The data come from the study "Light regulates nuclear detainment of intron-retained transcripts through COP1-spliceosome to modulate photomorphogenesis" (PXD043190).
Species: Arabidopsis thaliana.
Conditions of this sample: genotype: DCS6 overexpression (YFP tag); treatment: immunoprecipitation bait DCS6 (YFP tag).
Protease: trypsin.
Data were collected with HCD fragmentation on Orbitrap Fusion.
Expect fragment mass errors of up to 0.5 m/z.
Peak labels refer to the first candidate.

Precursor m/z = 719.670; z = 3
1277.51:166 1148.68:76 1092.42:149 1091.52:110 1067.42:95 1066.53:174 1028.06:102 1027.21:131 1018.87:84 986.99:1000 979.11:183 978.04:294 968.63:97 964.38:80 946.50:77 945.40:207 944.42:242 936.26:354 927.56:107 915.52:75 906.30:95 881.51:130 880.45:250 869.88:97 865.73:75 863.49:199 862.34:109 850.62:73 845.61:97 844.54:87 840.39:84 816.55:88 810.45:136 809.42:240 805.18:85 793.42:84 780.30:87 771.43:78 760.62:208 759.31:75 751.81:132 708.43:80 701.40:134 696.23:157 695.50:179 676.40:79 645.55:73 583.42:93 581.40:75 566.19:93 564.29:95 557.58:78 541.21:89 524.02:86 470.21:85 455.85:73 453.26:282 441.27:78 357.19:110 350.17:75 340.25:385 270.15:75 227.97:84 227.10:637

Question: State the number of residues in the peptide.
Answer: Number of residues: 19.

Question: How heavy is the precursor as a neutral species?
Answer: 2155.988 Da [(m/z − 1.00728) × 3].

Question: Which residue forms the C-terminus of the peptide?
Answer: Histidine, H.

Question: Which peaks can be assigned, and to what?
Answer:
227.10,y2
340.25,y3
453.26,y4
581.40,y5
695.50,y6
809.42,y7
880.45,y8
1066.53,y10
936.26,y16^2
701.40,b6
944.42,b8
1091.52,b9
1148.68,b10
1277.51,b11
564.29,y5-17
270.15,b3-17
810.45,y7 iso1
881.51,y8 iso1
1067.42,y10 iso1

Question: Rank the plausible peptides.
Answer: NATEERDQFGEANNQIIAH
Confidence: firm, 99%

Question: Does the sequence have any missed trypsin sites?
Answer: 1 found, after R6.

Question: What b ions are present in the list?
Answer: b6, b8, b9, b10 and b11.